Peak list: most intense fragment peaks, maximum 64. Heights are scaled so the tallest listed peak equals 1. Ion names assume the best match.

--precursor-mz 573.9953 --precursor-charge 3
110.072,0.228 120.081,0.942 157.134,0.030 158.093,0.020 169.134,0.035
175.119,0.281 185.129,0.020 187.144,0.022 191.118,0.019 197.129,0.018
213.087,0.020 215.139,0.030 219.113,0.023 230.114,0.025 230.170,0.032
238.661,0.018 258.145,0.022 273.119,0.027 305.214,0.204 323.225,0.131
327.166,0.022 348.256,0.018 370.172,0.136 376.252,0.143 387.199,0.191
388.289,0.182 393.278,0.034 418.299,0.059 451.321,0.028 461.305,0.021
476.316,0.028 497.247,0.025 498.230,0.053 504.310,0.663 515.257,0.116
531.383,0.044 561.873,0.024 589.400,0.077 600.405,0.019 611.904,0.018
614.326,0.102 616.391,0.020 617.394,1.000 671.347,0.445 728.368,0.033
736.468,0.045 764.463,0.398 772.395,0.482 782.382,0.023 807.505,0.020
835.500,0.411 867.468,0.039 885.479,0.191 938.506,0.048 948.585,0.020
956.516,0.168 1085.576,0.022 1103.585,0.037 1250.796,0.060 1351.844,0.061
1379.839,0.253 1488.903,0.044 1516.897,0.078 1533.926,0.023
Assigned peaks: y1+ +R at 175.119, y3+ +PD at 387.199, y4+ +Q at 515.257, y5+ +V at 614.326, y6+ +G at 671.347, y7+ +T at 772.395, y8+ +L at 885.479, y9+ +A at 956.516, y10+ +F at 1103.585, b1+ +(tmtpro)-A at 376.252, b2+ +Q at 504.310, b3+ +L at 617.394, b4+ +F at 764.463, b5+ +A at 835.500, b6+ +L at 948.585, y1-NH3+ at 158.093, y2-NH3+ at 273.119, y3-NH3+ at 370.172, y4-H2O+ at 497.247, y4-NH3+ at 498.230, y8-H2O+ at 867.468, y9-H2O+ at 938.506, y10-H2O+ at 1085.576, a1+ at 348.256, a2+ at 476.316, a3+ at 589.400, a4+ at 736.468, a5+ at 807.505, int. AL-CO at 157.134, int. AL at 185.129, int. LT-CO at 187.144, int. FA-CO at 191.118, int. LT-H2O at 197.129, int. PD at 213.087, int. LT at 215.139, int. FA at 219.113, int. TGV at 258.145, imm(F) at 120.081, cleaved tag at 305.214
What it could be: {"(tmtpro)-AQLFALTGVQPDR": "almost certain, 99%"}
Mods: a TMTpro tag on the N-terminus; Molecular formula: C71[13C]7H127N19[15N]2O22; Calculated mass: 1718.9640 Da; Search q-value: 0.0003; Taxon: Python bivittatus

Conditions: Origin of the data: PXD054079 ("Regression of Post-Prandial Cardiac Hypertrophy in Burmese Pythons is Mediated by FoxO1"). The analysed material came from Python bivittatus. Protein cleavage by trypsin. The mass spectrometer used for acquisition was Q Exactive HF-X. Fragment peaks have been charge-reduced to 1+ wherever their charge could be determined.